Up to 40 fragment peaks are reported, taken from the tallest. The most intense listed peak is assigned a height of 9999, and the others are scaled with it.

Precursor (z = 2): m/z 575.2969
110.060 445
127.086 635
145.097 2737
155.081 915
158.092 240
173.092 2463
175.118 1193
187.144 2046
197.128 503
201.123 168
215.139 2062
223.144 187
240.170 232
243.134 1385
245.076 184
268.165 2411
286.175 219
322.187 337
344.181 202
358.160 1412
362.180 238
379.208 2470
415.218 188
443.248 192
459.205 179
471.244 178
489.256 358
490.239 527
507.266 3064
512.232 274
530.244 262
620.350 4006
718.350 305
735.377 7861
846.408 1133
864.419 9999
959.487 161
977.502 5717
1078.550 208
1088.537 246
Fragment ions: a2 145.10, b2-H2O 155.08, y1-NH3 158.09, b2 173.09, y1 175.12, int. TL-CO 187.14, int. TL-H2O 197.13, int. TL 215.14, int. LE 243.13, int. ED 245.08, b3-H2O 268.17, b3 286.18, y2 322.19, int. TLE 344.18, int. LED 358.16, y3-NH3 362.18, y3 379.21, b4 415.22, int. TLED 459.21, int. LEDI 471.24, y8(2+) 489.26, y4-NH3 490.24, y4 507.27, b5-H2O 512.23, b5 530.24, y5 620.35, y6-NH3 718.35, y6 735.38, y7-H2O 846.41, y7 864.42, y8-H2O 959.49, y8 977.50, y9 1078.55
Proposed peptides:
#1 ATLEDIQGFR (99%)
Modifications: none; Molecular formula: C50H80N14O17; Calculated mass: 1148.5826 Da; Precursor mass error: -2.9 ppm; Backbone bonds with an ion: 9 of 9; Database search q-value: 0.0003; Observed mass: 1148.579 Da

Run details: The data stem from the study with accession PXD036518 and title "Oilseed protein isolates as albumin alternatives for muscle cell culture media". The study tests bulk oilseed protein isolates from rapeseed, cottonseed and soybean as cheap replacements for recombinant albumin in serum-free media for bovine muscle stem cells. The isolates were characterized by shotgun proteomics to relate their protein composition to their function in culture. Alkaline extraction (pH 12.5), acid precipitation (pH 4.5), resolubilization at pH 7.2, 3 kDa ultrafiltration; DTT/IAA, S-trap trypsin digestion; nanoLC C18 100-min gradient, Orbitrap Exploris 480 DDA. The sample: organism: Brassica napus; material: rapeseed protein isolate; extract: alkaline extraction, acid precipitation, soluble at pH 7.2, ultrafiltration 3 kDa. For digestion, trypsin was used. The mass spectrometer used was Orbitrap Exploris 480, with HCD as the fragmentation method.